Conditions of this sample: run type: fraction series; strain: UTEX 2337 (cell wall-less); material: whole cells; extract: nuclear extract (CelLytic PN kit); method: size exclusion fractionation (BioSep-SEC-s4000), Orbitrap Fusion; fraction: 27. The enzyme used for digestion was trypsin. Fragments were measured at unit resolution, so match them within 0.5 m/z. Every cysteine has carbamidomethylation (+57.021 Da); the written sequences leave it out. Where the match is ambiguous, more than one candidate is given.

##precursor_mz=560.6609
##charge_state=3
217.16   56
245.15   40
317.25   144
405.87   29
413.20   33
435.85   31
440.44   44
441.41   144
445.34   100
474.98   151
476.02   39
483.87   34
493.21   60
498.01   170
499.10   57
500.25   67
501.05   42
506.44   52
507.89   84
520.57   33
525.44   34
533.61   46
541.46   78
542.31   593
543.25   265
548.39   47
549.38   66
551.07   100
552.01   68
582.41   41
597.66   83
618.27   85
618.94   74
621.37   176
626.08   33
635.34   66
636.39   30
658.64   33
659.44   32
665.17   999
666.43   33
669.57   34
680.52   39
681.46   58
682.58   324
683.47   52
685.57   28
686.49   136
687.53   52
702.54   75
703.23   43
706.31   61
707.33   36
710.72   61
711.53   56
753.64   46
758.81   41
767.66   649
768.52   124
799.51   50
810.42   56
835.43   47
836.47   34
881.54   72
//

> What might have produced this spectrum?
{"KNPELVEALQLQGIK": "almost certain"}

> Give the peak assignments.
317.25 is y3+ +GIK | 445.34 is y4+ +Q | 686.49 is y6+ +QL | 799.51 is y7+ +L | 435.85 is y8++ +A | 582.41 is b5+ | 681.46 is b6+ +V | 810.42 is b7+ +E | 881.54 is b8+ +A | 441.41 is b8++ | 498.01 is b9++ +L | 618.27 is b11++ +QL | 682.58 is b12++ +Q | 767.66 is b14++ +GI | 597.66 is y11-H2O++ | 687.53 is y6+ isotope

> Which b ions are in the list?
b5, b6, b7, b8, b9, b11, b12 and b14.